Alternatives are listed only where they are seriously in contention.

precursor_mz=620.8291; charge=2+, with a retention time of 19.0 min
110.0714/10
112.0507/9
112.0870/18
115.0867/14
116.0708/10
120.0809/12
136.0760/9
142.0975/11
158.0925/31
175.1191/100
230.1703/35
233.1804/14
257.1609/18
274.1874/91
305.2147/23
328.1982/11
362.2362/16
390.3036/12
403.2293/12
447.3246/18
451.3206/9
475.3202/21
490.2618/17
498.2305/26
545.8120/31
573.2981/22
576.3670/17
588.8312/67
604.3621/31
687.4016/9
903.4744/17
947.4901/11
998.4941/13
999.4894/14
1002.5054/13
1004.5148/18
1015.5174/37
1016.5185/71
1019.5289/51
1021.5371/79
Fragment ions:
y(1): 175.1191
y(2): 274.1874
precursor-CH4SO++: 588.8312
y(1)-NH3: 158.0925
b(3): 604.3621
intact tag: 305.2147
y(5)-CH4SO: 573.2981
b(2): 475.3202
R-NH3 immonium: 112.0870
y(2)-NH3: 257.1609
a(2): 447.3246
a(3): 576.3670
b(6)-CH4SO: 903.4744
y(4): 490.2618
b(1): 362.2362
y(3): 403.2293
b(4)-CH4SO: 687.4016
Top hit: [TMTpro]-GIEM[Oxidation]SEVR - very high, 99%
Theoretical neutral mass: 1239.6454 Da; Share of listed intensity explained: 50%; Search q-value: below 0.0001; Taxon: Homo sapiens; Observed mass: 1239.644 Da

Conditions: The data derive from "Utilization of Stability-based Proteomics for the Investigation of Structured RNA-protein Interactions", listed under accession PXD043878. Biological source: Homo sapiens. The sample: strain: LNCaP; material: nuclear lysate. Protease for the digest: trypsin. Run on Orbitrap Exploris 480, fragmented with HCD.